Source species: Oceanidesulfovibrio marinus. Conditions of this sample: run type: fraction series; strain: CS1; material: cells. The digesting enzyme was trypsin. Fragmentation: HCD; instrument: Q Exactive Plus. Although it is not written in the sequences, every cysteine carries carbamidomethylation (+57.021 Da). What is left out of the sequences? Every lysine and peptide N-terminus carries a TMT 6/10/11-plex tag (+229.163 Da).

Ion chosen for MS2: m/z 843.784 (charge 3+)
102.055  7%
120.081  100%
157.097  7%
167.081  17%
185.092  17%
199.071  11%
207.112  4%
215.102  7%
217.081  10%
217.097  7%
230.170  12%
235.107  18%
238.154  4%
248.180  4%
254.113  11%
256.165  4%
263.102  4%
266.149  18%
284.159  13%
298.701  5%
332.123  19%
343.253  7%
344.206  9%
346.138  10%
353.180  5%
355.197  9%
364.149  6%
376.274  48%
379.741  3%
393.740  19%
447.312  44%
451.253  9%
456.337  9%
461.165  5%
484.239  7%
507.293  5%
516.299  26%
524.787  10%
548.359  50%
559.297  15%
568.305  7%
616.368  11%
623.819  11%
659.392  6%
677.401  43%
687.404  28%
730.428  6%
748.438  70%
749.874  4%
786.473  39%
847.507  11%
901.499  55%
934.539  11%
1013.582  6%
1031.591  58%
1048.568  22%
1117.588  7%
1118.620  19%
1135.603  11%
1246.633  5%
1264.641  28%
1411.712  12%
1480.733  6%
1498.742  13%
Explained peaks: 376.274 = y1 | 447.312 = y2 | 548.359 = y3 | 677.401 = y4 | 748.438 = y5 | 847.507 = y6 | 934.539 = y7 | 1031.591 = y8 | 516.299 = y8^2+ | 1118.620 = y9 | 343.253 = b1 | 456.337 = b2 | 616.368 = b3 | 687.404 = b4 | 786.473 = b5 | 901.499 = b6 | 1048.568 = b7 | 1135.603 = b8 | 1264.641 = b9 | 1411.712 = b10 | 1498.742 = b11 | 659.392 = y4-H2O | 730.428 = y5-H2O | 1013.582 = y8-H2O | 507.293 = y8-H2O^2+ | 1117.588 = b8-H2O | 1246.633 = b9-H2O | 1480.733 = b11-H2O | 157.097 = internal-SP-CO | 167.081 = internal-SP-H2O | 185.092 = internal-SP | 199.071 = internal-SE-H2O | 207.112 = internal-FS-CO | 215.102 = internal-VD | 217.081 = internal-SE | 217.097 = internal-FS-H2O | 235.107 = internal-FS | 263.102 = internal-DF | 266.149 = internal-PSV-H2O | 284.159 = internal-PSV | 346.138 = internal-FSE-H2O | 355.197 = internal-PSVA | 364.149 = internal-FSE | 484.239 = internal-PSVAE | 102.055 = imm. E | 120.081 = imm. F | 230.170 = whole tag
Possible peptides:
- ILCAVDFSEFSPSVAETAK | 0.99
PTMs: only the fixed ones
Calculated monoisotopic mass: 2528.3238 Da
Share of listed intensity explained: 87%
Protein: Universal stress protein (DQK91_14600, A0A6P1ZEU8)
Location: 7-25
Protein's organism: Oceanidesulfovibrio marinus
Measured neutral mass: 2528.330 Da
Residues whose order the peaks leave open: none